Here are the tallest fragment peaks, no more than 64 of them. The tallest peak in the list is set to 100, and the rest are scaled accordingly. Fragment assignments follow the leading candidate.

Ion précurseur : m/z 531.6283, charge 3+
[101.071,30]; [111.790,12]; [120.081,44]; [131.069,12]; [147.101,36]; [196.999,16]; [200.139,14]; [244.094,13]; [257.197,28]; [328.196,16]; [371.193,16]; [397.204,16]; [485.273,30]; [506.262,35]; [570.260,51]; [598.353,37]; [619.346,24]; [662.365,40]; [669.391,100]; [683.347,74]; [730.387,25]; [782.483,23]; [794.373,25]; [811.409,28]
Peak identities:
570.260 → y4
683.347 → y5
811.409 → y6
485.273 → b4
598.353 → b5
669.391 → b6
782.483 → b7
506.262 → y4-CH4SO
619.346 → y5-CH4SO
794.373 → y6-NH3
397.204 → y6-H2O 2+
371.193 → int QEI
101.071 → immonium Q
120.081 → immonium F
Proposed peptide: KVQEIALQIFM[Oxidation]EK [confident]
Modified residues: oxidation on M11 | Formula: C72H121N17O21S | Intensity explained: 72% | Bond coverage: 6 of 12 | Neutral mass: 1591.863 Da | Residues whose order the peaks leave open: K1-E4, F10-K13

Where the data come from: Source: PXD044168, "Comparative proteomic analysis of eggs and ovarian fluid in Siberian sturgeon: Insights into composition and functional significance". Derived from Acipenser baerii. Digest: trypsin. Spectrometer: Orbitrap Exploris 480.